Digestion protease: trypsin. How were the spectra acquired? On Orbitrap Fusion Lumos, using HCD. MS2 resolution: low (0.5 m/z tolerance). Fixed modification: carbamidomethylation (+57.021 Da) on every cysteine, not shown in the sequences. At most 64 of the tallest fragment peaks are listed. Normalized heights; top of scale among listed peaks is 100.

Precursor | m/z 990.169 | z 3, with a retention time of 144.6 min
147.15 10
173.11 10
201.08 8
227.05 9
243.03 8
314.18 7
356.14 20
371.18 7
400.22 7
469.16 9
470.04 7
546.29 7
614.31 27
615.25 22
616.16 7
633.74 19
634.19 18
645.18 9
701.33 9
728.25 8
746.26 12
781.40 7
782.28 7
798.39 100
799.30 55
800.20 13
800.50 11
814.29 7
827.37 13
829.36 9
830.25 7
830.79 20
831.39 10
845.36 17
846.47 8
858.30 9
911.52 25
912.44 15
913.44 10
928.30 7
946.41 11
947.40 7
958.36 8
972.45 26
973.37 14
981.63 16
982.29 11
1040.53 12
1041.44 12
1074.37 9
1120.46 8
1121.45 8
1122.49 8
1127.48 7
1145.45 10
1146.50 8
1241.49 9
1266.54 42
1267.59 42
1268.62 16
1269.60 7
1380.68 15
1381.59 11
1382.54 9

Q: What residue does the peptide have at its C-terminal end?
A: K, that is, lysine.

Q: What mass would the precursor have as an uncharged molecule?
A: 2967.485 Da, found by subtracting 1.00728 from the m/z and multiplying the difference by 3.

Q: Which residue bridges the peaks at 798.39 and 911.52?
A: Observed difference: 113.13. Matching residue: leucine or isoleucine (L/I). Residue mass: 113.08.

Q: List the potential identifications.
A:
1. SILGDM[Oxidation]LVTQALDSQNPEELPSPEQLK | secure, 99%

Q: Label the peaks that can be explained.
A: y1 at 147.15, y5 at 614.31, y6 at 701.33, y7 at 798.39, y8 at 911.52, y9 at 1040.53, y11 at 1266.54, y11++ at 633.74, y12 at 1380.68, b2 at 201.08, b3 at 314.18, b7 at 746.26, b8 at 845.36, b9 at 946.41, b10 at 1074.37, b11 at 1145.45, y2-NH3 at 243.03, y7-NH3 at 781.40, b7-H2O at 728.25, b8-H2O at 827.37, b11-H2O at 1127.48, a2 at 173.11, y7 isotope at 799.30, b8 isotope at 846.47, b9 isotope at 947.40, b11 isotope at 1146.50, y12 isotope at 1381.59